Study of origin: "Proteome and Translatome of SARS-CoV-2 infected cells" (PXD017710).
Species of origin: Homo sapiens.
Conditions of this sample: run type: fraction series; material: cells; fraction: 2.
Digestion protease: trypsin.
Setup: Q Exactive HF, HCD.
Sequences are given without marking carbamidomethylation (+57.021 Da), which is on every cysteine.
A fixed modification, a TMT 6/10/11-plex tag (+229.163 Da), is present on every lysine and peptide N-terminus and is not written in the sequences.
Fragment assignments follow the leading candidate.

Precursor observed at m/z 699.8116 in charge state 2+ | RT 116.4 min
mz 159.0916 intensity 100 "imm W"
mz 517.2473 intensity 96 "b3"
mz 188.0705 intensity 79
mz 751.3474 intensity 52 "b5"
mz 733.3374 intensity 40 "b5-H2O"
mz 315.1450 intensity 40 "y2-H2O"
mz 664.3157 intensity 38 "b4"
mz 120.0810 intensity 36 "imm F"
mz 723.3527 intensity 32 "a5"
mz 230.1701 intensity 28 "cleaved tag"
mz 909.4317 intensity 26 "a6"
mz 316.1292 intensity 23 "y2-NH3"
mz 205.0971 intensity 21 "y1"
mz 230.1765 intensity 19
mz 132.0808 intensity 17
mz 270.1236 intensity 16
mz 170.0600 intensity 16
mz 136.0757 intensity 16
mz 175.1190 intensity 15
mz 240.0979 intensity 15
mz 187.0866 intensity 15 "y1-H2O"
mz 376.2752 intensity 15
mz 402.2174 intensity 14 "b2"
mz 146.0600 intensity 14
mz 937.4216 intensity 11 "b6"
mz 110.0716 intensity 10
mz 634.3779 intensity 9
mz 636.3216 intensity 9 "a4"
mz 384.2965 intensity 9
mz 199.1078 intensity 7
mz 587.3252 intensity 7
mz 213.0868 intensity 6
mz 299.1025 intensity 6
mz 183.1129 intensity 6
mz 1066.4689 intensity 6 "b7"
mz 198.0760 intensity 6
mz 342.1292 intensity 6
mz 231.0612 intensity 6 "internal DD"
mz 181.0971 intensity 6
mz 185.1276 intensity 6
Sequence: GDDFSWEQW - 99%
Mods: only the fixed ones; Elemental formula: C62[13C]4H84N13[15N]O20; Error: -0.3 ppm; Cleavages seen: 7 of 8; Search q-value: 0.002; Taxon: Homo sapiens; Observed mass: 1397.609 Da; Residues the ladder does not order: G1-D2